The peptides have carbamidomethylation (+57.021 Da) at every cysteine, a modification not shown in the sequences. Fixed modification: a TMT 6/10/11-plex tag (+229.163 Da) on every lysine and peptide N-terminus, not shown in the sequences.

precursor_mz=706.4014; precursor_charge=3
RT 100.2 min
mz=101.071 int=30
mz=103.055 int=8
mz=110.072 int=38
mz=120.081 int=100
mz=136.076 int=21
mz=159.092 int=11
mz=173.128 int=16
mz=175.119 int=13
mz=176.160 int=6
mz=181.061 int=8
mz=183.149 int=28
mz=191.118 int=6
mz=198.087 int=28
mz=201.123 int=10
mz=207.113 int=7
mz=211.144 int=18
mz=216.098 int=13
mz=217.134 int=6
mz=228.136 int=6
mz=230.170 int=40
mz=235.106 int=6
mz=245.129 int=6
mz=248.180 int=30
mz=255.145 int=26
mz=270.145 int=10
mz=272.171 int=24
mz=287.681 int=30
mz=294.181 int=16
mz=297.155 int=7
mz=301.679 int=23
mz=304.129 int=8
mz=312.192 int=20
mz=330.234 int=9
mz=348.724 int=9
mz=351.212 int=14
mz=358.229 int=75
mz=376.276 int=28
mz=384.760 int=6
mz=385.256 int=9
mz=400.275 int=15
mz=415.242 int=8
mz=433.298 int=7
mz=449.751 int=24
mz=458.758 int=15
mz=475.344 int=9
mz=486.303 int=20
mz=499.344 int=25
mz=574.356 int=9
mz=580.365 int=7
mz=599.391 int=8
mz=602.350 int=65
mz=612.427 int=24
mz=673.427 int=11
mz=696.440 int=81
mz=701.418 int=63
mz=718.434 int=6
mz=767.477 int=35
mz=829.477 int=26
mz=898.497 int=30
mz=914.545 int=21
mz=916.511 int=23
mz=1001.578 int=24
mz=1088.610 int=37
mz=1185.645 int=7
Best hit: QPFVQSLSSFAPITLPR
Reliability: 0.99
Monoisotopic mass: 2116.1884 Da
Error: -2.8 ppm
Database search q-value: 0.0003
Measured neutral mass: 2116.182 Da
Order not shown by the fragments: P2-F3
Assignments: y1 +R at 175.119, y2 +P at 272.171, y3 +L at 385.256, y4 +T at 486.303, y5 +I at 599.391, y6 +P at 696.440, y6^2+ at 348.724, y7 +A at 767.477, y8 +F at 914.545, y9 +S at 1001.578, y10 +S at 1088.610, b1 +Q at 358.229, b3 +PF at 602.350, b4 +V at 701.418, b5 +Q at 829.477, b6 +S at 916.511, y2-NH3 at 255.145, b6-H2O at 898.497, b9-H2O at 1185.645, a1 at 330.234, a3 at 574.356, a4 at 673.427, int. SL-CO at 173.128, int. PI-CO at 183.149, int. QS-H2O at 198.087, int. SL at 201.123, int. SF-CO at 207.113, int. PI at 211.144, int. QS at 216.098, int. PF-CO at 217.134, int. VQ at 228.136, int. SF at 235.106, int. PF at 245.129, int. PIT-H2O at 294.181, int. PIT at 312.192, imm. Q at 101.071, imm. F at 120.081, tag ion at 230.170

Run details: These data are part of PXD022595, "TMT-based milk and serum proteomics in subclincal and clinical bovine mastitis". Organism of origin: Bos taurus. Sample conditions: material: serum. Digested with trypsin. Analysis was carried out on Q Exactive.